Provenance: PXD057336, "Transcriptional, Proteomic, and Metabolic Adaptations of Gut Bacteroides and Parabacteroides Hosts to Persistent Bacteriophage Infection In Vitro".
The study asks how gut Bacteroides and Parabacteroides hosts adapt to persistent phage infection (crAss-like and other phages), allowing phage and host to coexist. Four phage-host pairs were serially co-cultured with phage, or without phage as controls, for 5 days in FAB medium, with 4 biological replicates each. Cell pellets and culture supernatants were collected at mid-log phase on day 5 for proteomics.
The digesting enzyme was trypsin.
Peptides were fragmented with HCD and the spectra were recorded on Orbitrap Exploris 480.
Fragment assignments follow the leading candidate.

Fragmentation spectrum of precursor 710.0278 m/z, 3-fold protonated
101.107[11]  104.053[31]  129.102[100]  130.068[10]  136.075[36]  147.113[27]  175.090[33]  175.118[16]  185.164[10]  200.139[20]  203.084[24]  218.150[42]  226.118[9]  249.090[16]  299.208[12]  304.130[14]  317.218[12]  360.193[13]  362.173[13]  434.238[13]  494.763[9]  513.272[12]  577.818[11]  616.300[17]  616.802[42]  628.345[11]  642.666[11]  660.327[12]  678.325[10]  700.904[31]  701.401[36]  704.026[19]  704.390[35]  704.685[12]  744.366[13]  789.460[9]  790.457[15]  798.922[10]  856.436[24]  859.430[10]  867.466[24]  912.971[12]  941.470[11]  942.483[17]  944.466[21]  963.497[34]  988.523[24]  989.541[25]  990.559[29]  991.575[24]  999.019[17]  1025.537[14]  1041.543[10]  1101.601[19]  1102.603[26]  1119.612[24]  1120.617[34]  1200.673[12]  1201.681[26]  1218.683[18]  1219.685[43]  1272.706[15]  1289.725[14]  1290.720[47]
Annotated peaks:
imm Y	136.075
y17²⁺	963.497
a2	175.090
imm M	104.053
b2	203.084
y7	867.466
b9	988.523
y15²⁺	856.436
p-H2O³⁺	704.026
y18²⁺	999.019
y1	175.118
y9	1025.537
b3	304.130
y7²⁺	434.238
y16²⁺	912.971
b6	660.327
y9²⁺	513.272
imm K	101.107
y17³⁺	642.666
y12²⁺	678.325
y14²⁺	798.922
b9²⁺	494.763
Assignment: MATIDKLTNDGTYSNLSKR [99%]
Formula: C89H150N26O32S
Theoretical neutral mass: 2127.0630 Da
Mass error: -0.7 ppm
Intensity explained: 30%
Cleavages seen: 11 of 18
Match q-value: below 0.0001
Precursor neutral mass: 2127.062 Da
Residues whose order the peaks leave open: T8-N9, G11-T12, Y13-K18